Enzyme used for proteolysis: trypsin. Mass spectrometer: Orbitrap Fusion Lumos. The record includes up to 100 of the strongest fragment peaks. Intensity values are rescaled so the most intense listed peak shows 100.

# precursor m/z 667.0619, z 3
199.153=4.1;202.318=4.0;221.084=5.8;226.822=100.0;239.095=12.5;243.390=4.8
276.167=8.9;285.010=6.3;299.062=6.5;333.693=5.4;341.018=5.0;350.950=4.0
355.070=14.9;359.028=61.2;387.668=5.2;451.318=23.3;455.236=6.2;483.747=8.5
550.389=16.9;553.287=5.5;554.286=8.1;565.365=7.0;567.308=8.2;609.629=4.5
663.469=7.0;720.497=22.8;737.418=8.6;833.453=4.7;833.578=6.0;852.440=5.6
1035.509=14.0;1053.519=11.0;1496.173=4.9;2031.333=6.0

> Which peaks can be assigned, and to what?
451.318 y1, 550.389 y2, 663.469 y3, 720.497 y4, 833.578 y5, 567.308 b2, 737.418 b4, 852.440 b5, 1053.519 b8, 565.365 y9-H2O²⁺, 1035.509 b8-H2O

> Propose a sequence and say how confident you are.
[TMTpro]-DFVADGGSLIGLVK[TMTpro], high, 99%